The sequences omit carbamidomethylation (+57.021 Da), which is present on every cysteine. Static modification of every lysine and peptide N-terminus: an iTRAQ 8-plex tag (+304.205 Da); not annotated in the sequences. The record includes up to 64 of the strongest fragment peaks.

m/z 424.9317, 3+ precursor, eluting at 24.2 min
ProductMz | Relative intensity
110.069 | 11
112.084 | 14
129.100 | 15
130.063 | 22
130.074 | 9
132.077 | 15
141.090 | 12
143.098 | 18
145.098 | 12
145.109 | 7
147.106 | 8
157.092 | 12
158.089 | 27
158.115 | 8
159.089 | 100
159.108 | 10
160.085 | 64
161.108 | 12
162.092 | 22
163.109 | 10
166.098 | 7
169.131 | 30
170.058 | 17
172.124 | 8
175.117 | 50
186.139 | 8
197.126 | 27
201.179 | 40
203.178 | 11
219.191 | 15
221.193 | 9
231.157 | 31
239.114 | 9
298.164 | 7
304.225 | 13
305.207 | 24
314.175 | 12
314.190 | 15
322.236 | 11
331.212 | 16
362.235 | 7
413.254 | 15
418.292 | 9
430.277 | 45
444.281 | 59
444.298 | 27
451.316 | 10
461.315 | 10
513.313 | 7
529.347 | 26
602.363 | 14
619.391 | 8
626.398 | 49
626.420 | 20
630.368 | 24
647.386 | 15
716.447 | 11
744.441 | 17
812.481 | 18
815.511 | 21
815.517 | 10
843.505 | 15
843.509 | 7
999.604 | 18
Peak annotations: 175.117: y1+ +R, 331.212: y3+ +GV, 430.277: y4+ +V, 529.347: y5+ +V, 626.398: y6+ +P, 812.481: y7+ +W, 461.315: b1+ +R, 231.157: b1++, 647.386: b2+ +W, 744.441: b3+ +P, 843.509: b4+ +V, 999.604: b6+ +VG, 413.254: y4-NH3+, 630.368: b2-NH3+, 619.391: a2+, 716.447: a3+, 815.517: a4+, 159.089: imm W
Likeliest peptide: RWPVVGVR
ID confidence: 99%
Lower-ranked matches: -
Mods: only the fixed ones
Elemental formula: C52[13C]7H97N18[15N]O12
Calculated monoisotopic mass: 1271.7769 Da
Precursor error: -2.9 ppm
Matched intensity: 38%
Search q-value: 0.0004
Protein's organism: Mus musculus
Precursor neutral mass: 1271.773 Da
Residues the ladder does not order: none

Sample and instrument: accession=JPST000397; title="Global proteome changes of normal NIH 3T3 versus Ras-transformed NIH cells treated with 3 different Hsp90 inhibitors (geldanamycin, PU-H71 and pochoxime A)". The sample was prepared from Mus musculus. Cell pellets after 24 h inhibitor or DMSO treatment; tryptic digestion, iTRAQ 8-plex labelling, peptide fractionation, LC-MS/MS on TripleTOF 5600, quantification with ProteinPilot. Sample details: material: cultured fibroblast cells; time: 24 h treatment; medium: DMEM with 10% fetal bovine serum; mixed in run: normal NIH-3T3 and Ras-transformed NIH-3T3 cells treated with vehicle (DMSO), geldanamycin, PU-H71 or pochoxime A. Enzymatic digestion was performed using trypsin. The instrument was TripleTOF 5600.